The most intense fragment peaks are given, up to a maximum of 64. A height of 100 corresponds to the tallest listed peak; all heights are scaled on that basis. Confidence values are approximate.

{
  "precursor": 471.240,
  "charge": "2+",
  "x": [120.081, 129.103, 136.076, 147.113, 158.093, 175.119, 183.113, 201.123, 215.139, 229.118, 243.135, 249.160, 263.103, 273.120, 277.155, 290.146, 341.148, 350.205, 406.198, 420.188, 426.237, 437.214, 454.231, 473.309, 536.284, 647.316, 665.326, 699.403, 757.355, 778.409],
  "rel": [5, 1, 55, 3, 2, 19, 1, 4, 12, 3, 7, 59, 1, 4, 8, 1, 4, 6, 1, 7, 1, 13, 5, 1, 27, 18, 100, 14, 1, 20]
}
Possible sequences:
- YIEVFDR: almost certain
Modified residues: none; Chemical formula: C44H64N10O13; Calculated mass: 940.4654 Da; Intensity explained: 91%; Cleavages seen: 6 of 6; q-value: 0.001; Neutral mass: 940.465 Da
Peak labels:
y5	665.326
a2	249.160
imm(Y)	136.076
y4	536.284
y6	778.409
y1	175.119
y5-H2O	647.316
y3	437.214
int(IE-CO)	215.139
b2	277.155
int(IE)	243.135
y3-NH3	420.188
imm(F)	120.081
int(EV-CO)	201.123
y2-NH3	273.120
int(EV)	229.118
y1-NH3	158.093
int(FD)	263.103
b3	406.198
y2	290.146

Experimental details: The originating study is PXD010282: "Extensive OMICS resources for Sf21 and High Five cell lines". The study's record names Spodoptera frugiperda and Trichoplusia ni. Experimental condition: strain: High Five; material: cells; extract: tryptic peptides, high pH reversed-phase prefractionated; method: MaxQuant Andromeda peak list, HCD FTMS. For digestion, trypsin was used. Fragment peaks have been charge-reduced to 1+ wherever their charge could be determined.